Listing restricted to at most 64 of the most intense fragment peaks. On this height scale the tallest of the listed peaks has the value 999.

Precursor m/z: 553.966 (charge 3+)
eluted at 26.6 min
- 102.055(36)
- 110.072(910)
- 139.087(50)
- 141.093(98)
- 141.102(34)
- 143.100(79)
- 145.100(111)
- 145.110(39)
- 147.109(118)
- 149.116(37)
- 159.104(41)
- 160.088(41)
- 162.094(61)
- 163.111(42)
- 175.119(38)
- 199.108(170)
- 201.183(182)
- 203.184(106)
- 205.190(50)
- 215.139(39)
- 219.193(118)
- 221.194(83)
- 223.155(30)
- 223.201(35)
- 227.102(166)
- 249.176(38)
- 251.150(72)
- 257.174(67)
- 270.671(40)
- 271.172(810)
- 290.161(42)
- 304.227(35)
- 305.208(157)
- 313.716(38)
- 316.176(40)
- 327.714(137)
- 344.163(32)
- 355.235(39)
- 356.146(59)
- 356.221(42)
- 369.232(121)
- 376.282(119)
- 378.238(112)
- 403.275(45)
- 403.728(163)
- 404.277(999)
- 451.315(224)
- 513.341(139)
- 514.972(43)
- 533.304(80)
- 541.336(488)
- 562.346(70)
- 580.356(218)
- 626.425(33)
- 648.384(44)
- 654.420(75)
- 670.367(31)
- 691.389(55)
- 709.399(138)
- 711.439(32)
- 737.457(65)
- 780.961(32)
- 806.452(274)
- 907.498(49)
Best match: (itraq8)-TIEAEAAHGTVTR (90%)
Modified residues: an iTRAQ 8-plex tag on the N-terminus | Molecular formula: C63[13C]7H118N21[15N]O24 | Explained intensity: 14% | Backbone bonds with an ion: 4 of 12 | From protein: Isocitrate dehydrogenase [NADP], mitochondrial (IDH2, P48735) | Protein's organism: Homo sapiens | Neutral mass: 1658.876 Da | Residues whose order the peaks leave open: T1-E3, A4-A7, G9-T12
Interpreted peaks: imm E 102.055 | imm H 110.072 | y1 175.119 | y5 533.304 | b3 648.384 | y6 670.367

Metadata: Taxon: Homo sapiens. Recorded for this sample: material: uterosacral ligament connective tissue. Protease: trypsin. The mass spectrometer used for acquisition was Q Exactive.